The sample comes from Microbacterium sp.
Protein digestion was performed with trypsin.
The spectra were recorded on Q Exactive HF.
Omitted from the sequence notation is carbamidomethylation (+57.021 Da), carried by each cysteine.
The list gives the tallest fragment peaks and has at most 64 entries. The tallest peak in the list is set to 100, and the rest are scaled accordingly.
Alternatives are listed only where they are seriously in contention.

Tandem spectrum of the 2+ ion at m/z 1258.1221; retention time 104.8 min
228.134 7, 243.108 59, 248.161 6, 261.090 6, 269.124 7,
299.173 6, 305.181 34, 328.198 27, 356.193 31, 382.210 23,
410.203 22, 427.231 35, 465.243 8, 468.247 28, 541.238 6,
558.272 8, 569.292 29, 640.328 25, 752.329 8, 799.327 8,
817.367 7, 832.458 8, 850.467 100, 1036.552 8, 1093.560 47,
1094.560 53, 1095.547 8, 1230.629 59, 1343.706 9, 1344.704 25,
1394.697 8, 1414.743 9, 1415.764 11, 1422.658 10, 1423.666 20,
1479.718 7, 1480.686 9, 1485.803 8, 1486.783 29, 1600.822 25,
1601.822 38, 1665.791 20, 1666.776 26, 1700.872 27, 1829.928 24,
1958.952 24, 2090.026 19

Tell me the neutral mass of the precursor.
Using (m/z − 1.00728) × 2, the mass is 2514.230 Da.

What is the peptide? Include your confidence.
GANLAMEEVDAAIHGWPLATYGTK
Conf.: near certain, 99%
Could also be: none close

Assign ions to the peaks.
850.47 = y8 | 1230.63 = y11 | 243.11 = b3 | 1094.56 = y10 M+1 | 1093.56 = y10 | 1601.82 = y15 M+1 | 427.23 = b5 | 305.18 = y3 | 356.19 = b4 | 569.29 = y5 | 468.25 = y4 | 328.20 = a4 | 640.33 = y6 | 1600.82 = y15 | 410.20 = b5-NH3 | 1665.79 = b16 | 1422.66 = b14 | 1414.74 = y13 | 1343.71 = y12 | 799.33 = b8-NH3 | 558.27 = b6 | 1036.55 = y9 | 832.46 = y8-H2O | 1485.80 = y14 | 1479.72 = b15 | 228.13 = int(NL) | 299.17 = int(ANL) | 248.16 = y2 | 541.24 = b6-NH3 | 261.09 = int(ME)

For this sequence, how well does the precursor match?
Theory gives m/z 1258.1179; the error is then +3.3 ppm.

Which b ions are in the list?
b3, b4, b5, b6, b14, b15 and b16.